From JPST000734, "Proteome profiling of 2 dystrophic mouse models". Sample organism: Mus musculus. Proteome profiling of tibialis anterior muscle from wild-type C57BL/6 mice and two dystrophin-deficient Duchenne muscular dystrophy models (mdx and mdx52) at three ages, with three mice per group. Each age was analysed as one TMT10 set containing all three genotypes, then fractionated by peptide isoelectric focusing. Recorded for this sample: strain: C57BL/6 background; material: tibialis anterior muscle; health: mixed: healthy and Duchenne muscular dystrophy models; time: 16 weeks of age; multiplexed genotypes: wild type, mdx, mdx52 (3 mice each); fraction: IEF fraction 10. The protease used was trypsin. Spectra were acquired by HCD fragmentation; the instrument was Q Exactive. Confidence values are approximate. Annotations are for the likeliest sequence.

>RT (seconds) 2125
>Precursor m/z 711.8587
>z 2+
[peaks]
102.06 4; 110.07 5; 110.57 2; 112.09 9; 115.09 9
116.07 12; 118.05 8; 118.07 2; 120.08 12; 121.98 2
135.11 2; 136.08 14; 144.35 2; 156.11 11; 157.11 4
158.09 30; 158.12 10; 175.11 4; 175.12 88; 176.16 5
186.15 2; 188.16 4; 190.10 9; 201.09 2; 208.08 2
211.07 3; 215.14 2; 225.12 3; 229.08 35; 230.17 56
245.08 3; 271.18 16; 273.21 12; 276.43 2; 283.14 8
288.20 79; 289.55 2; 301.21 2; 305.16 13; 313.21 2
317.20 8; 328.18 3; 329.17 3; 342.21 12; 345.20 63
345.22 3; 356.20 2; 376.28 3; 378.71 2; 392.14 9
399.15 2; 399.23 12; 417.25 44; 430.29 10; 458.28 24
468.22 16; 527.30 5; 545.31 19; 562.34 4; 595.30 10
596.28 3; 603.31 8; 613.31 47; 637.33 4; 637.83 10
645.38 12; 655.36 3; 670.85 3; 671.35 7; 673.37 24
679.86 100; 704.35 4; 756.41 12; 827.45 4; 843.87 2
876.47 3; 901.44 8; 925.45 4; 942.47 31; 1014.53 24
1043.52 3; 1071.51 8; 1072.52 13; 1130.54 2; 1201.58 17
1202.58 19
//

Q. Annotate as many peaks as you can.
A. y1 175.12 | y2 288.20 | y3 417.25 | y5 603.31 | b1 345.20 | b2 458.28 | b3 545.31 | b4 673.37 | y1-H2O 157.11 | y1-NH3 158.09 | y2-NH3 271.18 | y3-H2O 399.23 | y8-CH4SO 901.44 | y9-CH4SO 1014.53 | b3-H2O 527.30 | b4-H2O 655.36 | b5-CH4SO 756.41 | b6-CH4SO 827.45 | b7-CH4SO 942.47 | b8-CH4SO 1071.51 | a1 317.20 | a2 430.29 | a4 645.38 | precursor-CH4SO²⁺ 679.86 | imm(E) 102.06 | imm(R-NH3) 112.09 | intact tag 230.17

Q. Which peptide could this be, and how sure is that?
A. (tmt)-DLSQM(ox)ADELR
How sure: 99%
Next best: nothing close